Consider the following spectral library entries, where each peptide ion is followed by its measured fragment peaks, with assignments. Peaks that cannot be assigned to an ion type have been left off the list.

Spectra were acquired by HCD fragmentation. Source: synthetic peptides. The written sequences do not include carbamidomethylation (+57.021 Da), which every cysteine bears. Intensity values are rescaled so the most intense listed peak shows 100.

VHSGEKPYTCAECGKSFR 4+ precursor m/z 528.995
- mz 110.071 abund 4 immonium H
- mz 187.071 abund 5 internal GE
- mz 209.140 abund 5 a2
- mz 237.135 abund 32 b2
- mz 324.167 abund 3 b3
- mz 377.687 abund 6 y6²⁺
- mz 409.220 abund 5 y3
- mz 477.728 abund 2 y8²⁺
- mz 492.552 abund 10 y12³⁺
- mz 504.228 abund 52 y17⁴⁺
- mz 504.479 abund 58 y17⁴⁺ iso1
- mz 510.230 abund 3 b5
- mz 524.493 abund 44 precursor-H2O⁴⁺
- mz 524.743 abund 58 precursor-NH3⁴⁺
- mz 535.250 abund 2 y13³⁺
- mz 557.743 abund 4 y9²⁺
- mz 594.337 abund 3 y5
- mz 597.272 abund 6 y15³⁺
- mz 597.607 abund 8 y15³⁺ iso1
- mz 608.266 abund 8 y10²⁺
- mz 626.282 abund 100 y16³⁺
- mz 638.325 abund 3 b6
- mz 671.970 abund 6 y17³⁺
- mz 680.302 abund 3 b12²⁺
- mz 689.797 abund 5 y11²⁺
- mz 738.324 abund 16 y12²⁺
- mz 754.370 abund 3 y6
Confidence: 0.99